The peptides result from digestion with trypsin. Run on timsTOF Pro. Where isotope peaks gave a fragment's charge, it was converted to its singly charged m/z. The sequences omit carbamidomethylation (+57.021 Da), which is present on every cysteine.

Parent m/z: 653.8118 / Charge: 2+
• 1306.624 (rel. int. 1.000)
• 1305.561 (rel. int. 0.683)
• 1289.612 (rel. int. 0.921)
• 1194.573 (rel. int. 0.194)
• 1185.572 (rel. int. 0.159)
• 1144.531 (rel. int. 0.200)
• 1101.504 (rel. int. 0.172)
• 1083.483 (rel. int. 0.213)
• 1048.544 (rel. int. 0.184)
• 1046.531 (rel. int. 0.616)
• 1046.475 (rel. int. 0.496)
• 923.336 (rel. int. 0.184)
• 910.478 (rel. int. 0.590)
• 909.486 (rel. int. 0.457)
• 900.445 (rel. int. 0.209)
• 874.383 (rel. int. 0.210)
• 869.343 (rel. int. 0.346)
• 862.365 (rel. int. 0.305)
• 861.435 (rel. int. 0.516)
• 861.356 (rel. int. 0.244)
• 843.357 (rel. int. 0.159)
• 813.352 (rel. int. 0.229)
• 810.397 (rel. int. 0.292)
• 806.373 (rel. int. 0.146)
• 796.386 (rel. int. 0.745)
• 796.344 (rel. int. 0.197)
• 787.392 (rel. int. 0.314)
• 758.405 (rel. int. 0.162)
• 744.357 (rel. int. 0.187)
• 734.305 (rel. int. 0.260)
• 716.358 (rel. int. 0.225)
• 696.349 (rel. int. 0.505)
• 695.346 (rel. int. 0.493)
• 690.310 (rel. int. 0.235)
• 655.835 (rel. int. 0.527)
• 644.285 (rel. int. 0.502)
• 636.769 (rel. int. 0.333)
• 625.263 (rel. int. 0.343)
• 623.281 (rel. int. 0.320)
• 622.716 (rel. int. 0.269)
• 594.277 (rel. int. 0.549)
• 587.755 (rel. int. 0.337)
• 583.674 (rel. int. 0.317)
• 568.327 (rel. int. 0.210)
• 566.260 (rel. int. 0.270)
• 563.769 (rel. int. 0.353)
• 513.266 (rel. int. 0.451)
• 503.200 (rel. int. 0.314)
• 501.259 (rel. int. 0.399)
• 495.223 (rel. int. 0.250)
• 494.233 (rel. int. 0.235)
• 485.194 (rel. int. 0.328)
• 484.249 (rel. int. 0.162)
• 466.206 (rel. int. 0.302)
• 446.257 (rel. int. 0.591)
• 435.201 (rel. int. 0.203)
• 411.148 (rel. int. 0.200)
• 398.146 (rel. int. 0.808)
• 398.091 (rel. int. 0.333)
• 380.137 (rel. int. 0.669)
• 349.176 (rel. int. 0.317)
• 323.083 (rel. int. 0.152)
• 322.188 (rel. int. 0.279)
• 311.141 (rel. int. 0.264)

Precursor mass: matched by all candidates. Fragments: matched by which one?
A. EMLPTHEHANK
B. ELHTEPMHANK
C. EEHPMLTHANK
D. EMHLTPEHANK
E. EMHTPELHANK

EMHLTPEHANK, choice D.

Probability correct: 99%
Peak labels: 1306.624 -> p, 398.146 -> b3, 796.386 -> y7, 380.137 -> b3-H2O, 1046.531 -> y9, 594.277 -> b5-H2O, 1046.475 -> b9, 695.346 -> y6, 909.486 -> y8